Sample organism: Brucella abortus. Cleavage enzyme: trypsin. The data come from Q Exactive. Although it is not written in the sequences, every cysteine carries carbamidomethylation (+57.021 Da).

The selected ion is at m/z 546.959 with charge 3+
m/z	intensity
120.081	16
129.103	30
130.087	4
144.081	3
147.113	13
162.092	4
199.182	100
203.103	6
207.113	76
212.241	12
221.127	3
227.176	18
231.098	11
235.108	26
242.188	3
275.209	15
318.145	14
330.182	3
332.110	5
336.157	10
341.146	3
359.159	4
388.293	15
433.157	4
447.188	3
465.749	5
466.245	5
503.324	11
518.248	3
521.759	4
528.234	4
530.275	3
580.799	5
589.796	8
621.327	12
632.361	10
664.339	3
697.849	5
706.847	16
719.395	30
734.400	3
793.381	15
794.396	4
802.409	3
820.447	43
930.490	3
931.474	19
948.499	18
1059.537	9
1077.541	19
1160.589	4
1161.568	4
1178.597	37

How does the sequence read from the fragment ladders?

The precursor, m/z 546.959 with charge state 3+, has neutral mass 1637.855 Da.

Series: y; read from: C-terminus; start: water plus a proton (19.018):
y1 147.113: +128.095 = K
y2 275.209: +128.096 = K
y3 388.293: +113.084 = L/I
y4 503.324: +115.031 = D
y5 632.361: +129.037 = E
y6 719.395: +87.034 = S
y7 820.447: +101.052 = T
y8 948.499: +128.052 = Q
y9 1077.541: +129.042 = E
y10 1178.597: +101.056 = T
What is left from the last y ion to MH+: 460.27 = a gap (residues unknown)

Combined: <gap 460.27>TEQTSEDLKK. These steps give only the mass of each gap. I and L are not distinguished.

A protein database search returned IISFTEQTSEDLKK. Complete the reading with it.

IISF weighs 460.269, for the gap of 460.27.
Total: 1637.851 Da calculated, 1637.855 Da from the precursor.

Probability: 99%
Ion assignments:
mz,ion
199.182,a2
207.113,int. SF-CO
820.447,y7
1178.597,y10
129.103,y1-H2O
719.395,y6
235.108,int. SF
1077.541,y9
931.474,y8-NH3
227.176,b2
948.499,y8
706.847,y12++
120.081,immonium F
388.293,y3
275.209,y2
318.145,int. SFT-H2O
147.113,y1
503.324,y4
231.098,int. TE
632.361,y5
336.157,int. SFT
1059.537,y9-H2O
589.796,y10++
203.103,int. TE-CO
697.849,y12-H2O++
465.749,y8-H2O++
466.245,y8-NH3++
332.110,int. SED
580.799,y10-H2O++
433.157,int. TSED
1161.568,y10-NH3
1160.589,y10-H2O
130.087,y1-NH3
359.159,int. TEQ
530.275,y9-H2O++
930.490,y8-H2O
242.188,int. LK
802.409,b7-NH3
341.146,int. TEQ-H2O